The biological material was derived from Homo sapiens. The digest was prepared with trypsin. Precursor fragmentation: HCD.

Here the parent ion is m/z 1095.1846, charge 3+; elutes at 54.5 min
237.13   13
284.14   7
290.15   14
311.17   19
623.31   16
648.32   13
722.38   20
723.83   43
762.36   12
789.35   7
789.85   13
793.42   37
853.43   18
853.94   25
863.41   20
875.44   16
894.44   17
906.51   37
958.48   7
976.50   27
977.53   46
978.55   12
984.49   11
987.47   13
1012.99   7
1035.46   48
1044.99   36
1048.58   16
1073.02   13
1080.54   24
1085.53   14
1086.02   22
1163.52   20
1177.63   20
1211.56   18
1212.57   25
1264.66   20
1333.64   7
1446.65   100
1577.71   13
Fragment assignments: y(2) +DR (290.15), y(5) +NMI (648.32), y(6) +N (762.36), y(7) +T (863.41), y(9) +GD (1035.46), y(10) +Q (1163.52), y(12) +PW (1446.65), y(12)++ (723.83), y(13)++ +M (789.35), b(2) +VH (237.13), b(6) (623.31), b(7) +V (722.38), b(8) +A (793.42), b(9) +L (906.51), b(11) +AA (1048.58), b(12) +E (1177.63), b(13) +S (1264.66), b(17)++ (853.43), b(19)-H2O++ (958.48), internal-PW (284.14), internal-PVN (311.17), y(13)++ M+1 (789.85), b(17)++ M+1 (853.94)
Possible identities:
#1 VHLDSAVALAAESPVNMMPWQGDTNNMIDR with an M+1 precursor | 0.60
#2 VHLDSAVALAAESPVN(deam)MMPWQGDTNNMIDR | 0.25
A deamidated peptide is hard to tell from a heavier isotope of the unmodified one.
Protein's organism: Homo sapiens; Observed mass: 3282.532 Da (M+1 peak)